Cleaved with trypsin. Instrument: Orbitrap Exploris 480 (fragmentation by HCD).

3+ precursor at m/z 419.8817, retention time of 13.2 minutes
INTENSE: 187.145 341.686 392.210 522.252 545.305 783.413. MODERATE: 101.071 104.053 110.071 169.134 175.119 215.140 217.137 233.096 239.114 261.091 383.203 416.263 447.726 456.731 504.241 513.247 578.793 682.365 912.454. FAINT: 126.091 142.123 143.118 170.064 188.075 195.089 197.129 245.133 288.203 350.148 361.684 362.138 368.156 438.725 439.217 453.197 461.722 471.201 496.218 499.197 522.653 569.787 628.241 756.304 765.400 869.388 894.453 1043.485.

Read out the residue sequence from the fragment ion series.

Precursor record: m/z 419.8817 | charge 3+ | neutral mass 1256.623 Da.

Starting from water plus a proton (19.018), the y series reads from the C-terminus:
y1 175.119: +156.101 = R
y2 288.203: +113.084 = L/I
y3 416.263: +128.060 = Q
y4 545.305: +129.042 = E
y5 682.365: +137.060 = H
y6 783.413: +101.048 = T
y7 912.454: +129.041 = E
Whole peptide (MH+) minus the last y ion: 345.18 = residues left unassigned

That gives <gap 345.18>ETHEQLR; these steps do not settle the rest. Mass does not tell L from I, so L stands for either.

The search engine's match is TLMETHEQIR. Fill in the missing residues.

TLM weighs 345.172, for the gap of 345.18.
Its calculated mass is 1256.618 Da, and the precursor gives 1256.623.

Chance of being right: 99%
Matched peaks: imm Q (101.07), imm M (104.05), imm H (110.07), y1 (175.12), a2 (187.15), b2-H2O (197.13), b2 (215.14), int LM-CO (217.14), int ME-CO (233.10), int TH (239.11), int LM (245.13), int ME (261.09), y2 (288.20), y5++ (341.69), int ETH-H2O (350.15), int MET (362.14), int ETH (368.16), y6-H2O++ (383.20), y6++ (392.21), y3 (416.26), y7-H2O++ (447.73), y7++ (456.73), int THEQ (496.22), int METH (499.20), y8-H2O++ (513.25), y8++ (522.25), y4 (545.31), y9-H2O++ (569.79), y9++ (578.79), y5 (682.37), y6-H2O (765.40), y6 (783.41), y7-H2O (894.45), y7 (912.45)